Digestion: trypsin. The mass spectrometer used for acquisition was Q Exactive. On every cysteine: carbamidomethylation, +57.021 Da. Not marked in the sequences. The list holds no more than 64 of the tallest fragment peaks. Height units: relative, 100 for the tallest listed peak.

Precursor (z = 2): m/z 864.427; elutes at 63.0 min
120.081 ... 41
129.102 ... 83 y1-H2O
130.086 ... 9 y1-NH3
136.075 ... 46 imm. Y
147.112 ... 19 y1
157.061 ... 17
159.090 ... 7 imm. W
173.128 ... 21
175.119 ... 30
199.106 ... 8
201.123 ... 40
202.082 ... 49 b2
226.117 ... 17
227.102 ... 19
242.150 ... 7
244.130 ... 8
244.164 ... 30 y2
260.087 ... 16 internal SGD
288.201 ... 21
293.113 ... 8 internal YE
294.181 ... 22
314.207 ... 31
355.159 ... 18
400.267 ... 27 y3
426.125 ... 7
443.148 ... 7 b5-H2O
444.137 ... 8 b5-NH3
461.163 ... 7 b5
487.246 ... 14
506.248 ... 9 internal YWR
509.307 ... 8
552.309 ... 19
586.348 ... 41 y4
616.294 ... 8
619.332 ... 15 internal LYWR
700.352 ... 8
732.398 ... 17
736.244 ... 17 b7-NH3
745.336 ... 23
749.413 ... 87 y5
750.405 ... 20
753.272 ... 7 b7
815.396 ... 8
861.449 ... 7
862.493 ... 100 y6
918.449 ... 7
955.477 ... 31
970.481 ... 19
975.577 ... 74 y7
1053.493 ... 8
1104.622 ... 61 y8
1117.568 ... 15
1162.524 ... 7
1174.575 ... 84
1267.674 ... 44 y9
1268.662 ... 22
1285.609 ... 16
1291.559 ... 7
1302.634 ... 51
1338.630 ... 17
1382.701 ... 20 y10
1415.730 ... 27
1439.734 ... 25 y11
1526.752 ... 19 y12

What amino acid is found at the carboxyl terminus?
Lysine [K].

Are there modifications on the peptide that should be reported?
Modifications to report: none.

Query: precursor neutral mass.
(m/z − 1.00728) × 2 = 1726.839 Da.

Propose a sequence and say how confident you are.
#1 SNSGDYEILYWRPK [99%]

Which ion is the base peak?
The ion y6 gives the peak at m/z 862.493; it corresponds to the last 6 residues (LYWRPK), charge 1+.

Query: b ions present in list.
b2, b5 and b7.

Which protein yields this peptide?
Echinoderm microtubule-associated protein-like 2 (DPMN_101980, A0A9D4LKE9), residues 698 to 711.